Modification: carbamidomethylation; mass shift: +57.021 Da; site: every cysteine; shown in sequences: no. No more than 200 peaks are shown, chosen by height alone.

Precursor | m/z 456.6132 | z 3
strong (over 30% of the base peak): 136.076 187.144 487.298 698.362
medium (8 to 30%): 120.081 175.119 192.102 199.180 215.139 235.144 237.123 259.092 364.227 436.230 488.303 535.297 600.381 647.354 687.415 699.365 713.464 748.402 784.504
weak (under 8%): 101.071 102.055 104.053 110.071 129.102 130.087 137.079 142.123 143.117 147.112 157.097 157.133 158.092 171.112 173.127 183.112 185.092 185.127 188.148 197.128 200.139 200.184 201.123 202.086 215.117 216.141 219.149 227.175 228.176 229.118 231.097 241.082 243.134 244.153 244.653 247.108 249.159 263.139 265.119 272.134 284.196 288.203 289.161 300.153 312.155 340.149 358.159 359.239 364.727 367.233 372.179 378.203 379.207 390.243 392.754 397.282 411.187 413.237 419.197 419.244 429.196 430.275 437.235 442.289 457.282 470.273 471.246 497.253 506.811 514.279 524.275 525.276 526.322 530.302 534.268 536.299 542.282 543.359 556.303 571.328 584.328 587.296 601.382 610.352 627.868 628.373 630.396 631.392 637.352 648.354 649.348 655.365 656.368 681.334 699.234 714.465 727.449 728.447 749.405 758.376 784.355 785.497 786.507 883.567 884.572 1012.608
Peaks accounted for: immonium E 102.06; y1-NH3+ 158.09; y1+ 175.12; a2+ 199.18; a2+ isotope 200.18; b2+ 227.18; b2+ isotope 228.18; y4-H2O++ 235.14; y4++ 244.15; y4++ isotope 244.65; internal VAI 284.20; internal EVA 300.15; internal EEV-H2O 340.15; internal EEV 358.16; y3+ 390.24; y7++ 392.75; internal VAII 397.28; internal EVAI 413.24; internal EEVA 429.20; y8++ 442.29; y4-NH3+ 470.27; internal LEEV 471.25; y4+ 487.30; y4+ isotope 488.30; y9++ 506.81; y10++ 571.33; b5+ 584.33; y5+ 600.38; y5+ isotope 601.38; y11++ 627.87; y11++ isotope 628.37; b6-H2O+ 637.35; b6+ 655.37; b6+ isotope 656.37; y6+ 713.46; y6+ isotope 714.47; y7+ 784.50; y8+ 883.57; y8+ isotope 884.57; y9+ 1012.61
Match: ILEEVAIIPSKR
Probability correct: 50%
Runners-up: LLEEVAIIPSKR, 50%
I/L variants: identical fragment masses.
Precursor neutral mass: 1366.818 Da

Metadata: Digestion enzyme: trypsin. Which instrument? Q Exactive HF.